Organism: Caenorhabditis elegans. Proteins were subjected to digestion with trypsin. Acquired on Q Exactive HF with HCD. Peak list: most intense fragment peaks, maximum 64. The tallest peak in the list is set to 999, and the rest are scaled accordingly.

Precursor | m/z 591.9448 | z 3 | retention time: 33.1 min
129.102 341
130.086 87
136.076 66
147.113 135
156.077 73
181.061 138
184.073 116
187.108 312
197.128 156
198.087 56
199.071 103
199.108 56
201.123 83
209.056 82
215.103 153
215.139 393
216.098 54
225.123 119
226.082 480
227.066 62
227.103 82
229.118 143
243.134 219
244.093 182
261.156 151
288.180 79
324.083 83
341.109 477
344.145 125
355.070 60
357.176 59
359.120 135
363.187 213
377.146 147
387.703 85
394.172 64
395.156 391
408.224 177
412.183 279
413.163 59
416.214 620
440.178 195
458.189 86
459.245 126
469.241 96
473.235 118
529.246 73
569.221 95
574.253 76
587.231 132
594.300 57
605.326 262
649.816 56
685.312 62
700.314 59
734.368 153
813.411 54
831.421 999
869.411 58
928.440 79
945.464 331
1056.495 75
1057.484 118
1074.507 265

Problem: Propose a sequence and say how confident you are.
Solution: ENDVEIENPEK(gg)SEK
Certainty: 99%
Alternative assignments: none in contention

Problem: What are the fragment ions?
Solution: 147.113 = y1, 363.187 = y3, 605.326 = y4, 734.368 = y5, 831.421 = y6, 416.214 = y6++, 945.464 = y7, 473.235 = y7++, 1074.507 = y8, 594.300 = y9++, 244.093 = b2, 359.120 = b3, 458.189 = b4, 587.231 = b5, 700.314 = b6, 129.102 = y1-H2O, 130.086 = y1-NH3, 813.411 = y6-H2O, 928.440 = y7-NH3, 1056.495 = y8-H2O, 1057.484 = y8-NH3, 529.246 = y8-NH3++, 649.816 = y10-H2O++, 226.082 = b2-H2O, 227.066 = b2-NH3, 341.109 = b3-H2O, 440.178 = b4-H2O, 569.221 = b5-H2O, 216.098 = a2, 187.108 = int DV-CO, 199.108 = int PE-CO, 201.123 = int VE-CO, 215.103 = int DV, 215.139 = int EI-CO, 225.123 = int EI-H2O, 227.103 = int PE, 229.118 = int VE, 243.134 = int EI, 344.145 = int DVE, 357.176 = int IEN, 469.241 = int PEK(gg), 685.312 = int PEK(gg)SE

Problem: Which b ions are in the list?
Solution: b2, b3, b4, b5 and b6.